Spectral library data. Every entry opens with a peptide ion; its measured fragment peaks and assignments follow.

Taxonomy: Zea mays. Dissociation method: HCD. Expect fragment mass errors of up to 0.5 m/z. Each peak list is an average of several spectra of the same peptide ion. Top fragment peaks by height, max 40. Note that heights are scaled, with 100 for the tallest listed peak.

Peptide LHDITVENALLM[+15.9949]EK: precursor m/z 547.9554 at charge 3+
129.41;30,
130.22;23,
136.00;21,
147.15;26 y1,
158.19;21,
159.08;54,
175.20;19,
187.07;33,
201.23;20,
226.15;23,
251.26;40 b2,
253.20;22,
258.19;29 y2-H2O,
276.22;33 y2,
359.28;23,
361.30;29,
366.22;44 b3,
423.25;53 y3,
472.34;47,
479.24;26 b4,
494.43;20,
536.39;100 y4,
539.19;23,
562.38;58 b5-H2O,
580.39;40 b5,
585.44;45,
593.42;28,
603.46;19,
622.48;20,
627.36;22,
649.46;63 y5,
650.53;24 y5 M+1,
656.44;22,
661.53;42,
679.48;42 b6,
720.44;29 y6,
722.43;27,
808.49;36 b7,
834.50;30 y7,
922.62;23 b8
Match confidence: secure

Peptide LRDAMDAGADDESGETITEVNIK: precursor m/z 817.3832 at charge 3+
129.27;23 y1-H2O,
130.11;15,
136.04;18,
147.13;17 y1,
187.22;23,
200.18;12,
231.21;20,
357.17;17,
359.25;15,
374.28;27 y3,
456.39;14 b4 or y4-NH3,
473.43;23 y4,
584.48;19 y5-H2O,
587.41;30 b5,
598.97;14,
602.46;19 y5,
702.47;62 b6,
703.47;100 y6,
704.41;29 y6 M+1,
769.65;14,
773.49;31 b7,
799.61;19 y7-NH3,
808.64;17,
830.52;34 b8,
831.56;17 b8 M+1,
901.45;27 b9,
917.57;38 y8,
918.62;17 y8 M+1,
919.71;15,
974.58;14,
1016.48;31 b10,
1017.54;19 b10 M+1,
1034.65;12,
1046.64;12 y9,
1103.67;36 y10,
1104.71;16 y10 M+1,
1131.66;31 b11,
1190.72;22 y11,
1260.51;18 b12,
1261.50;12 b12 M+1
Match confidence: secure